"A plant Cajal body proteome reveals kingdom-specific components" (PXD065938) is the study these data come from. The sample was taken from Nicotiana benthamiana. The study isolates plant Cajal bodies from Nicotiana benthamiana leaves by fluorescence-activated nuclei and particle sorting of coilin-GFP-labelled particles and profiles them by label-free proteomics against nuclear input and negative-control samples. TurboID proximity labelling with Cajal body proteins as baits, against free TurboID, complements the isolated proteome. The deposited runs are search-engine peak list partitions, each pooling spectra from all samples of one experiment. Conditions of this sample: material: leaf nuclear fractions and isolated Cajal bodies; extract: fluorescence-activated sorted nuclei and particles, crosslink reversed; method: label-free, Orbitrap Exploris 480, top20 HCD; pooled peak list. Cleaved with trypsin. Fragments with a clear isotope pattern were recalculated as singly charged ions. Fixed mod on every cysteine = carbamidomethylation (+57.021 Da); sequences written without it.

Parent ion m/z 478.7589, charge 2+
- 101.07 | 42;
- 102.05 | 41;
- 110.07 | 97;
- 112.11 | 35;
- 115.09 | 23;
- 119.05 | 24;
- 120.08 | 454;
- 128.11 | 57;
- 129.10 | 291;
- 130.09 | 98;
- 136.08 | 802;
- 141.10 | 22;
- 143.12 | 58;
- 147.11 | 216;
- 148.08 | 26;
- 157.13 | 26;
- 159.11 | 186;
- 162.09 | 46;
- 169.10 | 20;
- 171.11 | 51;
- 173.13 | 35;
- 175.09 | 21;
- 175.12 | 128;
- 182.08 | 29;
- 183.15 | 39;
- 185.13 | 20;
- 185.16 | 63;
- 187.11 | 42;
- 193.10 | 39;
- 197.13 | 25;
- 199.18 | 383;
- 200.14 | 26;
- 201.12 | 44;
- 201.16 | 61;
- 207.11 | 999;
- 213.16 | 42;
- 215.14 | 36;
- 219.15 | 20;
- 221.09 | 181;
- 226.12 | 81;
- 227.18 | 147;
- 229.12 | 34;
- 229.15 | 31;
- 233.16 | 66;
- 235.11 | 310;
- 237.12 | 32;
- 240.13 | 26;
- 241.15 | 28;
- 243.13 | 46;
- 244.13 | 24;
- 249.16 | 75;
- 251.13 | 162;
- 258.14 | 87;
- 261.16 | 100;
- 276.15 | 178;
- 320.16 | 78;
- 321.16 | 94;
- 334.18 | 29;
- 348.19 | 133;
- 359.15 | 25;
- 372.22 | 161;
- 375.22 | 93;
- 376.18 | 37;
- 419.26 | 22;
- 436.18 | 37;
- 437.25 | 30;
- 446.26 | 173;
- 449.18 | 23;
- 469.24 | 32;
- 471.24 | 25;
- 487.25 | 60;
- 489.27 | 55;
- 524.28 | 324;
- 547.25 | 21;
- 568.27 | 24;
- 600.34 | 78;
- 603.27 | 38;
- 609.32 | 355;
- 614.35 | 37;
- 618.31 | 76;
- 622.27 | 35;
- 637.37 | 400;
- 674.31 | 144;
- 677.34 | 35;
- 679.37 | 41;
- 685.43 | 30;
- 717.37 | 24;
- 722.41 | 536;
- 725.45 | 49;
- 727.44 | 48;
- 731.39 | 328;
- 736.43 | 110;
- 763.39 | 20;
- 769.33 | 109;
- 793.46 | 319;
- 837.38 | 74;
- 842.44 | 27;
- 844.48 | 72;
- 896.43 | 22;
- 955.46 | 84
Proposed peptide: SFLYAVEK
Probability correct: 50%
Alternatives: SFIYAVEK (confidence 50%)
Observed mass: 955.503 Da
Fragment ions (best match):
ion	m/z
a2	207.11
immonium Y	136.08
y6	722.41
immonium F	120.08
y5	609.32
b2	235.11
y1-H2O	129.10
y1	147.11
y2	276.15
y4	446.26
b3	348.19
internal-FL	261.16
y1-NH3	130.09
y3	375.22
y2-H2O	258.14
internal-FL-CO	233.16
internal-AV-CO	143.12
internal-AV	171.11
internal-VE-CO	201.12
immonium E	102.05
internal-VE	229.12
internal-YAV	334.18